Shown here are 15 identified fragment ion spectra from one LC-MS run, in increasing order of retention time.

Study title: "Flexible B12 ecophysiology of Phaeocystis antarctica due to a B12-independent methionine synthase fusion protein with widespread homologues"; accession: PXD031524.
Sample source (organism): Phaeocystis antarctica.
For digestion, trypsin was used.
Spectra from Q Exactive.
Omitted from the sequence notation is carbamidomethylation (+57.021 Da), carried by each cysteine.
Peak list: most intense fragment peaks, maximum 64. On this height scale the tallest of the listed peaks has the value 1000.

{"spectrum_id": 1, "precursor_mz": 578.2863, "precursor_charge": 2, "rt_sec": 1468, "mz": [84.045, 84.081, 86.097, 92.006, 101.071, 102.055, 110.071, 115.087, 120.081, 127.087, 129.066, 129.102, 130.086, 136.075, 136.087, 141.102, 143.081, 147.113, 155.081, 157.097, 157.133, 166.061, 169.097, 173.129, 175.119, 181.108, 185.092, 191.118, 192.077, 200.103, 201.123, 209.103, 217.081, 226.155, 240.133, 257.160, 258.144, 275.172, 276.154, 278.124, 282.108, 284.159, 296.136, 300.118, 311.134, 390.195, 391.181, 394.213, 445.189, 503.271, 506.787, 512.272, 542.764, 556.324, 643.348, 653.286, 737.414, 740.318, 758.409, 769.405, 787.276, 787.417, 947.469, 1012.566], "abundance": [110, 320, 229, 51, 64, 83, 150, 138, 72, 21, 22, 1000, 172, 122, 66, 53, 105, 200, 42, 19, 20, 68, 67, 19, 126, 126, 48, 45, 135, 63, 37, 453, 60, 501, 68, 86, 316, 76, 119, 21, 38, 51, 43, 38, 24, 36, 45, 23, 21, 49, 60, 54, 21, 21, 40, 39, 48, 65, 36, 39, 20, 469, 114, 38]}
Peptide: AHSEIDLDQK, 99%
Intensity explained: 53%
Fragment ions:
m/z 129.102: y1-H2O
m/z 209.103: b2
m/z 84.081: imm. K-NH3
m/z 258.144: y2-NH3
m/z 86.097: imm. L/I
m/z 147.113: y1
m/z 130.086: y1-NH3
m/z 110.071: imm. H
m/z 181.108: a2
m/z 947.469: y8
m/z 84.045: imm. E-H2O
m/z 257.160: y2-H2O
m/z 102.055: imm. E
m/z 275.172: y2
m/z 101.071: imm. Q
m/z 296.136: b3
m/z 653.286: b6
m/z 390.195: y3
m/z 542.764: y9(2+)
m/z 278.124: b3-H2O
m/z 445.189: internal SEID
Likely co-fragmented peptide: AAPKPSVLDEK, charge 2, m/z 577.82; its peaks: b2 143.081, b3 240.133, y2 276.154, y3 391.181, y7 787.417, y9 1012.566

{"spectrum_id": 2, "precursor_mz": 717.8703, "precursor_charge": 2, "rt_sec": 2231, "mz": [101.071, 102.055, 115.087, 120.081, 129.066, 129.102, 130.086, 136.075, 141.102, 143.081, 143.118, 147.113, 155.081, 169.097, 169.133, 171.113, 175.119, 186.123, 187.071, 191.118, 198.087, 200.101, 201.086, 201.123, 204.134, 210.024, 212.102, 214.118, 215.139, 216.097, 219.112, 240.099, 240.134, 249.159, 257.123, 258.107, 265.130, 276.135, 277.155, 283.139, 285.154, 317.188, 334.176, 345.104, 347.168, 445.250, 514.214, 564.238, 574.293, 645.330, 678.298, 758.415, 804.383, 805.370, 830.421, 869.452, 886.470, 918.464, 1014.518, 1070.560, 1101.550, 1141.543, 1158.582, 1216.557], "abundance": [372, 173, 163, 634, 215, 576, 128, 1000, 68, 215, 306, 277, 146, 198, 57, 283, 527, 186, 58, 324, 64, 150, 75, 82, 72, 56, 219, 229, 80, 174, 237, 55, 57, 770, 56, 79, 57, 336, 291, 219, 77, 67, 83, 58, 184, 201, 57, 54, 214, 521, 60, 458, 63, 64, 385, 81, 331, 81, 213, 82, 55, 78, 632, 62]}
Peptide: IYGSQQLAEQAAR, 99%
Intensity explained: 50%
Fragment ions:
m/z 136.075: imm. Y
m/z 249.159: a2
m/z 1158.582: y11
m/z 175.119: y1
m/z 645.330: y6
m/z 758.415: y7
m/z 101.071: imm. Q
m/z 886.470: y8
m/z 277.155: b2
m/z 143.081: internal AA
m/z 574.293: y5
m/z 445.250: y4
m/z 216.097: internal SQ
m/z 102.055: imm. E
m/z 115.087: internal AA-CO
m/z 200.101: internal QA
m/z 334.176: b3
m/z 869.452: y8-NH3
m/z 258.107: internal EQ
m/z 201.086: internal AE
m/z 198.087: internal SQ-H2O
m/z 257.123: internal QQ
m/z 240.099: internal EQ-H2O
Likely co-fragmented peptide: FAGAEEPSEAELGK, charge 2, m/z 717.84; its peaks: y1 147.113, y2 204.134, b2 219.112, b3 276.135, b4 347.168, y8 830.421, y12 1216.557

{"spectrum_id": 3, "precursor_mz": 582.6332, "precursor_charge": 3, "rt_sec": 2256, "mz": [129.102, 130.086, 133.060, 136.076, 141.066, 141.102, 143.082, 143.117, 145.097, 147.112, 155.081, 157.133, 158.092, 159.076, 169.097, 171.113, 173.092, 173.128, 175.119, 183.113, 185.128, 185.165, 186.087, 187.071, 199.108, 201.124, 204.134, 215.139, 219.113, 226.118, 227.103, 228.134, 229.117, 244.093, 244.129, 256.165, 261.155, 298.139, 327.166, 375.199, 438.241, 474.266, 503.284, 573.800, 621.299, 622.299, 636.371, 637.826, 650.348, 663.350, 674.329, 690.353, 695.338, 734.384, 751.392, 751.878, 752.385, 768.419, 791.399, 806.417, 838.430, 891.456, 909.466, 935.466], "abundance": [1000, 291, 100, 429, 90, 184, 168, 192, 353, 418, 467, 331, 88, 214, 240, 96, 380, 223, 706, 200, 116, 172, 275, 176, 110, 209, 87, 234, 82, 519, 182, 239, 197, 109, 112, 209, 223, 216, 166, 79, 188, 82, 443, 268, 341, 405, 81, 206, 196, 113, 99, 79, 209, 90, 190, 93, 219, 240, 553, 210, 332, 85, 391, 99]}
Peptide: ATALDNGLDTRPIM[Oxidation]NK, 90%
Intensity explained: 30%
Fragment ions:
m/z 129.102: y1-H2O
m/z 226.118: b3-H2O
m/z 155.081: b2-H2O
m/z 147.112: y1
m/z 173.092: b2
m/z 145.097: a2
m/z 130.086: y1-NH3
m/z 261.155: y2
m/z 695.338: y12(2+)
m/z 637.826: y11(2+)
m/z 438.241: y7(2+)
m/z 244.129: b3
m/z 751.878: y13(2+)

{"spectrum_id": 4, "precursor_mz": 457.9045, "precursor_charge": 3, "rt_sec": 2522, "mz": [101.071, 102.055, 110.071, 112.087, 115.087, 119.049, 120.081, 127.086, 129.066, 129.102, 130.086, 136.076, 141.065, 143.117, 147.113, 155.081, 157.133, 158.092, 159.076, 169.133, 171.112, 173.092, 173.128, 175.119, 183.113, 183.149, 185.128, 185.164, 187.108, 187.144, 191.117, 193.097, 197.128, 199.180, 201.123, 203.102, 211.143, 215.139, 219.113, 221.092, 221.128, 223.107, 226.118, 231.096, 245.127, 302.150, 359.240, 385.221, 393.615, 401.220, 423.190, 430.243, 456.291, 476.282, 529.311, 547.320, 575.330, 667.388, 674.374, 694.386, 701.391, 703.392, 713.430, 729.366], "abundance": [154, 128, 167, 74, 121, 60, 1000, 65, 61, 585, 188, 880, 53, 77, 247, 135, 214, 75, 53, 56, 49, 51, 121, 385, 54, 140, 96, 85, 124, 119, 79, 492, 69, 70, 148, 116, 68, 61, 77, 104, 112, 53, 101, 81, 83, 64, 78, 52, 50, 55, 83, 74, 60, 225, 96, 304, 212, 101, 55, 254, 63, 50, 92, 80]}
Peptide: KGPFVASYVM[Oxidation]EK, 90%
Intensity explained: 36%
Fragment ions:
m/z 120.081: imm. F
m/z 136.076: imm. Y
m/z 129.102: y1-H2O
m/z 147.113: y1
m/z 130.086: y1-NH3
m/z 102.055: imm. E
m/z 529.311: b5
m/z 423.190: y3
m/z 430.243: b4
m/z 302.150: internal GPF
m/z 401.220: internal GPFV

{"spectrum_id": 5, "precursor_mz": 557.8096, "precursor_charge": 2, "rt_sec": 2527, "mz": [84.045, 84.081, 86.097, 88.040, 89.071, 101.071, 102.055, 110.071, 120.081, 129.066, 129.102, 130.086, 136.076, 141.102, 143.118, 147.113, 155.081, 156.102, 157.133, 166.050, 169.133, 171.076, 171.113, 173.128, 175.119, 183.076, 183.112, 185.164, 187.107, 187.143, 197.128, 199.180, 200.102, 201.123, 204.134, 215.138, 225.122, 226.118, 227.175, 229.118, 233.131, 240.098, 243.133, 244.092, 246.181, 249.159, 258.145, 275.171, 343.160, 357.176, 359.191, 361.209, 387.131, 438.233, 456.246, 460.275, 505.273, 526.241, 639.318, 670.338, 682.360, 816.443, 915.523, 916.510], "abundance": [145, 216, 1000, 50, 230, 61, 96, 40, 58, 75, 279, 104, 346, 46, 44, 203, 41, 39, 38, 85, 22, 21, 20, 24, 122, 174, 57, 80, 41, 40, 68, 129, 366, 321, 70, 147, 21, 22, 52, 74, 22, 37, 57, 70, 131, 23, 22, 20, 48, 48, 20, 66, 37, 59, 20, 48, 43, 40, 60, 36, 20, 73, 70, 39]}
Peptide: AQVNELVDVK, 99%
Intensity explained: 51%
Fragment ions:
m/z 86.097: imm. L/I
m/z 200.102: b2
m/z 129.102: y1-H2O
m/z 84.081: imm. K-NH3
m/z 147.113: y1
m/z 183.076: b2-NH3
m/z 84.045: imm. E-H2O
m/z 246.181: y2
m/z 130.086: y1-NH3
m/z 102.055: imm. E
m/z 816.443: y7
m/z 361.209: y3
m/z 101.071: imm. Q
m/z 88.040: imm. D
m/z 343.160: internal VNE
m/z 357.176: internal NEL
m/z 460.275: y4
m/z 456.246: internal VNEL

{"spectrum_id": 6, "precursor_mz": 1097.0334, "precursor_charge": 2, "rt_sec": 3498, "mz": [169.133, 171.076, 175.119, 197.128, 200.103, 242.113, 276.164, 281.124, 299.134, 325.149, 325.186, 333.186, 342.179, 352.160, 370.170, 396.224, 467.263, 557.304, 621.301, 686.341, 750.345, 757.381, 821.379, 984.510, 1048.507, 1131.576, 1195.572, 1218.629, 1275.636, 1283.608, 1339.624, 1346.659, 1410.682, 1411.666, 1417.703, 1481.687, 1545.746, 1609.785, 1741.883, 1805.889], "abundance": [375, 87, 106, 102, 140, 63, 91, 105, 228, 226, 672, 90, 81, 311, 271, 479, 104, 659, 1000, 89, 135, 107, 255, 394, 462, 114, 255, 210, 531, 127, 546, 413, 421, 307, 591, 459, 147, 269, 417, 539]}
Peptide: AGSTAPVQAAGSFGGLAEPTM[Oxidation]TR, 99%
Intensity explained: 85%
Fragment ions:
m/z 621.301: y5
m/z 325.186: internal PVQ
m/z 557.304: y5-CH4SO
m/z 1417.703: y15-CH4SO
m/z 1339.624: y13
m/z 1805.889: y18
m/z 1275.636: y13-CH4SO
m/z 396.224: internal APVQ
m/z 1048.507: y10
m/z 1481.687: y15
m/z 1410.682: y14
m/z 1741.883: y18-CH4SO
m/z 1346.659: y14-CH4SO
m/z 984.510: y10-CH4SO
m/z 169.133: internal PV-CO
m/z 370.170: b5-H2O
m/z 1609.785: y16
m/z 821.379: y7
m/z 1195.572: y11
m/z 299.134: b4-H2O
m/z 200.103: internal QA
m/z 750.345: y6
m/z 1131.576: y11-CH4SO
m/z 757.381: y7-CH4SO
m/z 175.119: y1
m/z 467.263: internal PVQAA
m/z 197.128: internal PV
m/z 276.164: y2
m/z 686.341: y6-CH4SO

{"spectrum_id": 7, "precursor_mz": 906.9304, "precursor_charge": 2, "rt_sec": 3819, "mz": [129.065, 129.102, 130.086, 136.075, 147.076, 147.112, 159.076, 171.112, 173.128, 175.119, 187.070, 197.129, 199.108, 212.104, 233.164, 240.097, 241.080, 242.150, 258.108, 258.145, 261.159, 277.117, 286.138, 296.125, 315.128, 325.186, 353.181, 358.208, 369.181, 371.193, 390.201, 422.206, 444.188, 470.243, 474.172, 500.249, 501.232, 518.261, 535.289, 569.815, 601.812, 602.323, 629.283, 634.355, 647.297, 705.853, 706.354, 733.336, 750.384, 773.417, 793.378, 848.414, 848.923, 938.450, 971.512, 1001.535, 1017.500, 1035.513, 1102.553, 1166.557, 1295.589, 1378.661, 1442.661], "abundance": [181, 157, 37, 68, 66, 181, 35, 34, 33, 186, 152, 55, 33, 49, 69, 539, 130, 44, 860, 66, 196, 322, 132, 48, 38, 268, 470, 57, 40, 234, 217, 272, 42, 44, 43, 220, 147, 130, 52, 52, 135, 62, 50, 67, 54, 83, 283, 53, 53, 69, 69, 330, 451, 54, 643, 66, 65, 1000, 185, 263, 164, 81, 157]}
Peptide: EQIFEMPTSGSAIM[Oxidation]QK, 99%
Intensity explained: 72%
Fragment ions:
m/z 1035.513: y10
m/z 258.108: b2
m/z 971.512: y10-CH4SO
m/z 240.097: b2-H2O
m/z 353.181: b3-H2O
m/z 277.117: internal FE
m/z 422.206: y3
m/z 1166.557: y11
m/z 371.193: b3
m/z 500.249: b4-H2O
m/z 390.201: internal IFE
m/z 261.159: internal IF
m/z 1102.553: y11-CH4SO
m/z 147.112: y1
m/z 1295.589: y12
m/z 129.102: y1-H2O
m/z 1442.661: y13
m/z 501.232: b4-NH3
m/z 286.138: internal PTS
m/z 518.261: b4
m/z 241.080: b2-NH3
m/z 1378.661: y13-CH4SO
m/z 773.417: y8-CH4SO
m/z 233.164: internal IF-CO
m/z 258.145: y2-NH3
m/z 1017.500: y10-H2O
m/z 358.208: y3-CH4SO
m/z 647.297: b5
m/z 938.450: y9
m/z 750.384: y7
m/z 535.289: y4
m/z 629.283: b5-H2O
m/z 242.150: internal QI
m/z 130.086: y1-NH3
m/z 159.076: internal SA
m/z 171.112: internal PT-CO
m/z 199.108: internal PT

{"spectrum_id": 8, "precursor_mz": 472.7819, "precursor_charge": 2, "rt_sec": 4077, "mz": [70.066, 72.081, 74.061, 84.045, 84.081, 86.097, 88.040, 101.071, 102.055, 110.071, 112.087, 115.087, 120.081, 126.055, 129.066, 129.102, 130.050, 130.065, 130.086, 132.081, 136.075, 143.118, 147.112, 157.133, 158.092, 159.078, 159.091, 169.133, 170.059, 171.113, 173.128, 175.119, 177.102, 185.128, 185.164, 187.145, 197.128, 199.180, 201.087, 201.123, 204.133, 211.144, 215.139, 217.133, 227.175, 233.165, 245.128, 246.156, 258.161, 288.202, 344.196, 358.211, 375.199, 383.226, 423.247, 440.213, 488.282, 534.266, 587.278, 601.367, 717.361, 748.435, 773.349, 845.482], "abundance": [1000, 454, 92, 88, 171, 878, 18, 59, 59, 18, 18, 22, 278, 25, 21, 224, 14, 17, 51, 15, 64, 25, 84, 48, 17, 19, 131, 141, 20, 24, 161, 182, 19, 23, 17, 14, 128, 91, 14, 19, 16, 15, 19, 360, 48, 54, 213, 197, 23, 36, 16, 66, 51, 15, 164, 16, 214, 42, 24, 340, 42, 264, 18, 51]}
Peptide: VPFLLEAR, 99%
Intensity explained: 75%
Fragment ions:
m/z 70.066: imm. P
m/z 86.097: imm. L/I
m/z 72.081: imm. V
m/z 217.133: internal PF-CO
m/z 601.367: y5
m/z 120.081: imm. F
m/z 748.435: y6
m/z 488.282: y4
m/z 245.128: internal PF
m/z 246.156: y2
m/z 175.119: y1
m/z 423.247: y7(2+)
m/z 169.133: a2
m/z 197.128: b2
m/z 199.180: internal LL-CO
m/z 84.045: imm. E-H2O
m/z 358.211: internal PFL
m/z 102.055: imm. E
m/z 375.199: y3
m/z 845.482: y7
m/z 227.175: internal LL
m/z 112.087: imm. R-NH3
m/z 158.092: y1-NH3
m/z 344.196: b3
m/z 201.087: internal EA

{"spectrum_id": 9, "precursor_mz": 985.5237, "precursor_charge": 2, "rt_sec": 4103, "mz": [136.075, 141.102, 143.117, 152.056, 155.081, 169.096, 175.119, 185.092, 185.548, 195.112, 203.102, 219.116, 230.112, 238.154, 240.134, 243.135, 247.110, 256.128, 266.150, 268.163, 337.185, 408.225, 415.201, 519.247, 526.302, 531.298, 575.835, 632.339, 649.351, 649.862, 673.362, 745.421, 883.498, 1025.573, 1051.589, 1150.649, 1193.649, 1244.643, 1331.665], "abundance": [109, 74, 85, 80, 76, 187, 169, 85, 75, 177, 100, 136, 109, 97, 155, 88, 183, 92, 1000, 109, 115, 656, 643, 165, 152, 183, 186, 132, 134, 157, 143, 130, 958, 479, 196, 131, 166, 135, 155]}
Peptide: AAPPAPPAPIAAPAVM[Oxidation]VSAASP, 90%
Intensity explained: 59%
Fragment ions:
m/z 266.150: internal APP
m/z 883.498: b10
m/z 408.225: b5
m/z 415.201: internal PAVM[Oxidation]
m/z 1025.573: b12
m/z 1193.649: b14
m/z 240.134: b3
m/z 673.362: b8
m/z 337.185: b4
m/z 268.163: internal PAV
m/z 230.112: internal SAA
m/z 203.102: y2
m/z 256.128: y3-H2O
m/z 185.092: y2-H2O

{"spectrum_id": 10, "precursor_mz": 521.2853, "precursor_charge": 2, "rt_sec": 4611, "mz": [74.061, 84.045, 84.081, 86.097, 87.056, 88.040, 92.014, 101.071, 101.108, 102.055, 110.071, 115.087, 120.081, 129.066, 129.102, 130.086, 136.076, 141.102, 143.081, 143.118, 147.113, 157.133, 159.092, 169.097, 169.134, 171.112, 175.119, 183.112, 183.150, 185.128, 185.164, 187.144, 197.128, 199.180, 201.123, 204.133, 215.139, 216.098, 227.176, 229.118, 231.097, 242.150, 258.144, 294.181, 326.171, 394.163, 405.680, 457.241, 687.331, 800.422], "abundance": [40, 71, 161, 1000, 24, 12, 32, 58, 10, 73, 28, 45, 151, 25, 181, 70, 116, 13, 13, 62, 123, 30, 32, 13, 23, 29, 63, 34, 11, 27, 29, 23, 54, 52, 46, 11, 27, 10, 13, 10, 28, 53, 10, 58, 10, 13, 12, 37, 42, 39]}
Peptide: AGLLTEYFK, 99%
Intensity explained: 83%
Fragment ions:
m/z 86.097: imm. L/I
m/z 129.102: y1-H2O
m/z 84.081: imm. K-NH3
m/z 120.081: imm. F
m/z 147.113: y1
m/z 136.076: imm. Y
m/z 102.055: imm. E
m/z 84.045: imm. E-H2O
m/z 130.086: y1-NH3
m/z 143.118: internal GL-CO
m/z 294.181: y2
m/z 101.071: a2
m/z 197.128: internal LT-H2O
m/z 242.150: b3
m/z 199.180: internal LL-CO
m/z 687.331: y5
m/z 74.061: imm. T
m/z 800.422: y6
m/z 457.241: y3
m/z 171.112: internal GL
m/z 231.097: internal TE
m/z 215.139: internal LT
m/z 129.066: b2
m/z 187.144: internal LT-CO
m/z 227.176: internal LL
m/z 394.163: internal TEY
m/z 101.108: imm. K

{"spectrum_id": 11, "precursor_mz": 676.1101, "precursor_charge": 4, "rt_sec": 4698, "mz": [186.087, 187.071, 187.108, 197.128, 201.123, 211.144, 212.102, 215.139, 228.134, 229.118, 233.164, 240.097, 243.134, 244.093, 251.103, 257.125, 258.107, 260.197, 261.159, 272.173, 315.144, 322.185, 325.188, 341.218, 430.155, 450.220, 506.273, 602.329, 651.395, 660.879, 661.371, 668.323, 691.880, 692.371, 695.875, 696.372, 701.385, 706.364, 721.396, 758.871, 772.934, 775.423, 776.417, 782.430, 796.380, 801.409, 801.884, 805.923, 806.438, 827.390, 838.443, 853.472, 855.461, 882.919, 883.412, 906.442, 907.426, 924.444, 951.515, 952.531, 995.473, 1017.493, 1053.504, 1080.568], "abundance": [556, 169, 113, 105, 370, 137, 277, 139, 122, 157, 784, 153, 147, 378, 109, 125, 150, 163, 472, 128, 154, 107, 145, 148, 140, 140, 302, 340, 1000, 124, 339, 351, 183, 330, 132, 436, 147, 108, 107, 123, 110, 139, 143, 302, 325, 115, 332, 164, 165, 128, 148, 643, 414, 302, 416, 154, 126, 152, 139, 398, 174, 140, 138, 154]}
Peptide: AGDADAAALANAQQLTGPIVAMPAAHKK, 90%
Intensity explained: 23%
Fragment ions:
m/z 651.395: y6
m/z 853.472: y8
m/z 952.531: y9
m/z 244.093: b3
m/z 782.430: y7
m/z 258.107: internal ADA
m/z 430.155: b5
m/z 827.390: b10
m/z 257.125: internal ANA
m/z 660.879: y13(2+)
m/z 772.934: y15-NH3(2+)

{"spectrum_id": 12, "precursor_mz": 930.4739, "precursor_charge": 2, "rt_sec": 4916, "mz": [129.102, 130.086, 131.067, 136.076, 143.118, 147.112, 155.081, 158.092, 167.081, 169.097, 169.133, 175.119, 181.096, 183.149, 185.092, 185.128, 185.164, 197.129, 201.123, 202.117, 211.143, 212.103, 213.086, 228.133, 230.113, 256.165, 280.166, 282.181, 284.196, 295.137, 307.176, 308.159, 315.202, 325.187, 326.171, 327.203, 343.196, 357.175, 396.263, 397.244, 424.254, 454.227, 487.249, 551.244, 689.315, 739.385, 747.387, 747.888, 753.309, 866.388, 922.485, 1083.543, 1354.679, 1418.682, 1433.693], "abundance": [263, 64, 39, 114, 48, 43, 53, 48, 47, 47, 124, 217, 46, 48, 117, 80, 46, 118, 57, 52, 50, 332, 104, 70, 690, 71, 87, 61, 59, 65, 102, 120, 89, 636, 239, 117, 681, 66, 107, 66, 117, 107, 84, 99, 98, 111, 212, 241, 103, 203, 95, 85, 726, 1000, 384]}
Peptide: QTLVPVEQVLSDAGM[Oxidation]EK, 90%
Intensity explained: 66%
Fragment ions:
m/z 1418.682: y13
m/z 1354.679: y13-CH4SO
m/z 230.113: b2
m/z 343.196: b3
m/z 325.187: b3-H2O
m/z 212.103: b2-H2O
m/z 129.102: y1-H2O
m/z 326.171: b3-NH3
m/z 866.388: y8
m/z 169.133: internal VP-CO
m/z 197.129: internal VP
m/z 424.254: b4-H2O
m/z 454.227: internal PVEQ
m/z 213.086: b2-NH3
m/z 753.309: y7
m/z 551.244: y5
m/z 315.202: a3
m/z 487.249: y5-CH4SO
m/z 228.133: internal QV
m/z 357.175: internal VEQ
m/z 130.086: y1-NH3
m/z 201.123: internal LS
m/z 202.117: a2
m/z 147.112: y1

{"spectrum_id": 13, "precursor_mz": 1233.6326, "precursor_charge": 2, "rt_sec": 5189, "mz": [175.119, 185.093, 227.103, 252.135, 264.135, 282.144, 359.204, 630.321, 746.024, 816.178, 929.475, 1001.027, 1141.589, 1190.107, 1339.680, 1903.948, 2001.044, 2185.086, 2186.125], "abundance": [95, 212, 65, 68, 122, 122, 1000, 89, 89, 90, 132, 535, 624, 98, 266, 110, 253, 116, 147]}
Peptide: SPPPSPPPAEGLPVVDAVEGVDPSR, 90%
Intensity explained: 89%
Fragment ions:
m/z 359.204: y3
m/z 1141.589: y23(2+)
m/z 1001.027: y20(2+)
m/z 1339.680: y13
m/z 2001.044: y20
m/z 185.093: b2
m/z 929.475: y9
m/z 282.144: b3
m/z 264.135: b3-H2O
m/z 2185.086: y22
m/z 1903.948: y19
m/z 1190.107: y24(2+)
m/z 175.119: y1
m/z 630.321: y6

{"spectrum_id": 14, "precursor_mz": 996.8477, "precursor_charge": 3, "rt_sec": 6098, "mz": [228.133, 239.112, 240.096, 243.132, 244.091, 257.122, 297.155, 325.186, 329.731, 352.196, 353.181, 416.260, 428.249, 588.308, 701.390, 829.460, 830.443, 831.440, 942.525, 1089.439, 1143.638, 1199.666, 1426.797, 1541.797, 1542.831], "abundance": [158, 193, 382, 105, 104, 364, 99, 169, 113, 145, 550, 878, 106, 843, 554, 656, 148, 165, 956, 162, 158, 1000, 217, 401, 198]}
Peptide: QQIESYDQDVKIDNIGTVLQIGDGIAR, 90%
Intensity explained: 75%
Fragment ions:
m/z 1199.666: y12
m/z 942.525: y9
m/z 416.260: y4
m/z 588.308: y6
m/z 701.390: y7
m/z 353.181: b3-NH3
m/z 240.096: b2-NH3
m/z 257.122: b2
m/z 1426.797: y14
m/z 239.112: b2-H2O
m/z 1089.439: b9-H2O
m/z 228.133: internal NI
m/z 352.196: b3-H2O
m/z 243.132: internal IE
m/z 244.091: internal DQ

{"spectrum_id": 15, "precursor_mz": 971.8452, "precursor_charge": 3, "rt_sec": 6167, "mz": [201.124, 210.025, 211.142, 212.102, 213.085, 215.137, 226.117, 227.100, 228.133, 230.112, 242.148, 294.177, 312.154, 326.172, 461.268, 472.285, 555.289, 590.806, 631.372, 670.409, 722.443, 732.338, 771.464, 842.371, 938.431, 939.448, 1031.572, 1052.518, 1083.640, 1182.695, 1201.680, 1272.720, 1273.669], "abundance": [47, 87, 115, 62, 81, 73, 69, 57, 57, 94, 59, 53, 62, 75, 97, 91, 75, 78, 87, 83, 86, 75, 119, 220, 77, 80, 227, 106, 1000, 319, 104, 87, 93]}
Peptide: APTNEQNLALGASAGM[Oxidation]VAAVIM[Oxidation]TPIDVVK, 90%
Intensity explained: 25%
Fragment ions:
m/z 1031.572: y9
m/z 771.464: y7
m/z 1052.518: b10
m/z 1201.680: y11
m/z 230.112: internal ASA
m/z 1272.720: y12
m/z 670.409: y6
m/z 939.448: b9
m/z 212.102: internal ASA-H2O
m/z 242.148: a3